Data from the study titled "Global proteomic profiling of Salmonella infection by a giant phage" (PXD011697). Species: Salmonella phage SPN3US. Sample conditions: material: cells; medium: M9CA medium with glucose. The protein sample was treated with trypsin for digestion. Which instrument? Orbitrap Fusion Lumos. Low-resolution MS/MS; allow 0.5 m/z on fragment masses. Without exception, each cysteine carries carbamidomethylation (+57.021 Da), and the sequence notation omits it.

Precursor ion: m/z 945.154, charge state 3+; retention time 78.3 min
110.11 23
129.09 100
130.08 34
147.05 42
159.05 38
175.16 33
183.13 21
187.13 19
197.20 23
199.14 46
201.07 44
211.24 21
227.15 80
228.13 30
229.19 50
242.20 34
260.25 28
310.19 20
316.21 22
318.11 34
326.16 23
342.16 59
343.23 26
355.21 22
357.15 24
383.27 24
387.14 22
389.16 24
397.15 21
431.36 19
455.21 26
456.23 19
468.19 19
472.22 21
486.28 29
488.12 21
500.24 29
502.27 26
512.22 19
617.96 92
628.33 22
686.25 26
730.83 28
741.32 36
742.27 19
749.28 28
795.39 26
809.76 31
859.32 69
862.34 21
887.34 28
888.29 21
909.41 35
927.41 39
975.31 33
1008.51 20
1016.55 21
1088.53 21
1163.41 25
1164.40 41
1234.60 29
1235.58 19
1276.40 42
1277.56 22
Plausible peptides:
#1 LKAEEGIWMTDVPEPEVGHNDLLIK (99%)
Modifications: none | Calculated mass: 2832.4368 Da | Intensity explained: 34% | Backbone bonds with an ion: 12 of 24 | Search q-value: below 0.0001
Ions assigned:
110.11 23 Imm-H
129.09 100 y1-H2O
130.08 34 n/a
147.05 42 y1
159.05 38 Imm-W
175.16 33 n/a
183.13 21 n/a
187.13 19 y3^2
197.20 23 n/a
199.14 46 n/a
201.07 44 n/a
211.24 21 n/a
227.15 80 n/a
228.13 30 n/a
229.19 50 n/a
242.20 34 b2
260.25 28 y2
310.19 20 n/a
316.21 22 n/a
318.11 34 n/a
326.16 23 n/a
342.16 59 n/a
343.23 26 n/a
355.21 22 y3-H2O
357.15 24 n/a
383.27 24 n/a
387.14 22 n/a
389.16 24 n/a
397.15 21 n/a
431.36 19 n/a
455.21 26 n/a
456.23 19 n/a
468.19 19 y4-H2O
472.22 21 n/a
486.28 29 y4
488.12 21 n/a
500.24 29 n/a
502.27 26 n/a
512.22 19 n/a
617.96 92 y11^2
628.33 22 b6
686.25 26 n/a
730.83 28 y13^2
741.32 36 b7
742.27 19 b7+i
749.28 28 n/a
795.39 26 n/a
809.76 31 n/a
859.32 69 n/a
862.34 21 n/a
887.34 28 n/a
888.29 21 n/a
909.41 35 y8
927.41 39 b8
975.31 33 n/a
1008.51 20 y9
1016.55 21 n/a
1088.53 21 n/a
1163.41 25 n/a
1164.40 41 n/a
1234.60 29 y11
1235.58 19 y11+i
1276.40 42 n/a
1277.56 22 n/a